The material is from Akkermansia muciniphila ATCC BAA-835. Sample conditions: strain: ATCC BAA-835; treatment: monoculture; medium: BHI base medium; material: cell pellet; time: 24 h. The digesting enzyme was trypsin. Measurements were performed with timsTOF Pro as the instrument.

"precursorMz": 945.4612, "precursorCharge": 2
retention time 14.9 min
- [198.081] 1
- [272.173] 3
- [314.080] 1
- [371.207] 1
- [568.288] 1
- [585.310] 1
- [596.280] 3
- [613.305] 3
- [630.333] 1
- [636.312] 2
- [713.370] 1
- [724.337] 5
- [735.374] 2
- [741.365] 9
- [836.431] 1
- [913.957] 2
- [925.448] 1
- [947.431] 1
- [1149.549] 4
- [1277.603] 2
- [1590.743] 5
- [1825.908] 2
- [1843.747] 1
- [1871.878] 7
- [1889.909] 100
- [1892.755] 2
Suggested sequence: WLANGAQPSETVNSM(ox)IR
Assignment confidence: confident, 99%
Close rivals: nothing close
Modifications: oxidation on M15
Molecular formula: C80H128N24O27S
Explained intensity: 88%
From protein: Small ribosomal subunit protein bS16 (rpsP, B2UMG5)
Residues: 59-75
Organism: Akkermansia muciniphila
Measured neutral mass: 1888.908 Da
Residues the ladder does not order: W1-L2, N4-A6, P8-S9, N13-R17
Annotated peaks:
  1889.909 prec
  741.365 b7
  724.337 b7-NH3
  1590.743 y15
  1149.549 y10
  613.305 b6
  272.173 a2
  596.280 b6-NH3
  636.312 y5
  735.374 y6
  1277.603 y11
  836.431 y7
  585.310 a6
  371.207 b3
  713.370 a7
  925.448 b9